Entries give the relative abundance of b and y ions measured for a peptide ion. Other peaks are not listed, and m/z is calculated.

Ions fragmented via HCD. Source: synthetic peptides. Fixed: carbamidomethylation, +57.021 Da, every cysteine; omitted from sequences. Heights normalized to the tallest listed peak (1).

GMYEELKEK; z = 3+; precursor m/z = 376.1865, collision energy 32
147.11 (1.00) = y1; 189.07 (0.18) = b2; 259.17 (0.12) = y4²⁺; 276.16 (0.53) = y2; 404.25 (0.65) = y3; 469.75 (0.18) = y7²⁺; 517.33 (0.41) = y4; 646.38 (0.71) = y5;
775.42 (0.59) = y6

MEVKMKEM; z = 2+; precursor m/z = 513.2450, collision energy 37
150.06 (0.28) = y1; 261.09 (1.00) = b2; 279.10 (0.04) = y2; 333.67 (0.04) = y5²⁺; 360.16 (0.08) = b3; 383.20 (0.05) = y6²⁺; 407.20 (0.37) = y3; 438.72 (0.14) = b7²⁺;
447.72 (0.02) = y7²⁺; 488.25 (0.16) = b4; 538.24 (0.24) = y4; 619.29 (0.10) = b5; 666.33 (0.35) = y5; 747.39 (0.05) = b6; 765.40 (0.25) = y6; 876.43 (0.09) = b7;
894.44 (0.15) = y7

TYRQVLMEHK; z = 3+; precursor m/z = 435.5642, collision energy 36
147.11 (0.43) = y1; 207.11 (0.02) = y3²⁺; 265.12 (0.08) = b2; 275.14 (0.18) = b4²⁺; 284.17 (0.99) = y2; 413.21 (0.20) = y3; 421.22 (0.68) = b3; 520.79 (0.05) = y8²⁺;
544.25 (0.60) = y4; 549.28 (1.00) = b4; 602.32 (0.13) = y9²⁺; 648.35 (0.55) = b5; 657.34 (0.32) = y5; 756.41 (0.03) = y6; 761.43 (0.12) = b6; 892.47 (0.21) = b7

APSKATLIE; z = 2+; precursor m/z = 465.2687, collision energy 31
148.06 (1.00) = y1; 169.10 (0.12) = b2; 261.14 (0.31) = y2; 384.22 (0.09) = b4; 429.75 (0.19) = y8²⁺; 556.31 (0.13) = b6; 669.39 (0.86) = b7; 761.44 (0.08) = y7;
782.48 (0.13) = b8

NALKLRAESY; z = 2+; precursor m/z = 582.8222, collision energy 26
182.08 (0.11) = y1; 186.09 (0.44) = b2; 269.11 (0.22) = y2; 299.17 (0.44) = b3; 448.77 (0.44) = b8²⁺; 490.28 (0.56) = y8²⁺; 492.29 (0.33) = b9²⁺; 525.80 (0.33) = y9²⁺;
625.29 (0.22) = y5; 738.38 (0.78) = y6; 866.47 (1.00) = y7; 896.53 (0.11) = b8; 979.56 (0.44) = y8

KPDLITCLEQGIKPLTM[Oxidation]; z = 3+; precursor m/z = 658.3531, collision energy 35
166.05 (0.83) = y1; 226.15 (0.11) = b2; 267.10 (0.53) = y2; 334.70 (0.06) = b6²⁺; 341.18 (0.05) = b3; 380.18 (0.03) = y3; 414.72 (0.08) = b7²⁺; 452.25 (0.02) = y8²⁺;
454.27 (0.19) = b4; 471.26 (0.04) = b8²⁺; 477.24 (1.00) = y4; 535.78 (0.04) = b9²⁺; 567.35 (0.36) = b5; 605.33 (0.41) = y5; 628.32 (0.06) = b11²⁺; 668.40 (0.23) = b6;
718.42 (0.10) = y6; 775.44 (0.47) = y7; 797.44 (0.03) = b14²⁺; 828.43 (0.54) = b7; 853.98 (0.02) = b15²⁺; 903.50 (0.12) = y8; 904.50 (0.06) = b16²⁺; 941.51 (0.26) = b8;
1032.54 (0.07) = y9; 1070.56 (0.15) = b9; 1198.61 (0.02) = b10; 1255.64 (0.04) = b11; 1368.72 (0.02) = b12

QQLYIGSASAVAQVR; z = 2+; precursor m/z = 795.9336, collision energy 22
175.12 (0.05) = y1; 257.12 (0.19) = b2; 274.19 (0.03) = y2; 370.21 (0.14) = b3; 402.25 (0.05) = y3; 473.28 (0.16) = y4; 529.80 (0.03) = y11²⁺; 533.27 (0.13) = b4;
572.35 (0.06) = y5; 611.33 (0.05) = y12²⁺; 643.39 (0.07) = y6; 646.36 (0.14) = b5; 667.88 (0.03) = y13²⁺; 703.38 (0.03) = b6; 730.42 (0.17) = y7; 790.41 (0.02) = b7;
801.46 (0.13) = y8; 861.45 (0.03) = b8; 888.49 (0.15) = y9; 945.51 (1.00) = y10; 1058.60 (0.38) = y11; 1118.58 (0.02) = b11; 1221.66 (0.25) = y12; 1334.74 (0.19) = y13

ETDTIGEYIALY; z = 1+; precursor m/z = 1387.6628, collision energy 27
295.17 (0.03) = y2; 346.12 (0.02) = b3; 366.20 (0.03) = y3; 447.17 (0.13) = b4; 479.29 (0.02) = y4; 560.26 (0.23) = b5; 617.28 (0.18) = b6; 642.35 (0.08) = y5;
746.32 (0.49) = b7; 771.39 (0.02) = y6; 828.41 (0.05) = y7; 909.38 (1.00) = b8; 941.50 (0.04) = y8; 1022.47 (0.72) = b9; 1093.50 (1.00) = b10; 1206.59 (0.33) = b11

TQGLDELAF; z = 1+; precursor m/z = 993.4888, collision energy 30
230.11 (0.91) = b2; 237.12 (0.09) = y2; 287.14 (1.00) = b3; 400.22 (0.27) = b4; 515.25 (0.51) = b5; 644.29 (0.47) = b6; 757.37 (0.19) = b7; 828.41 (0.10) = b8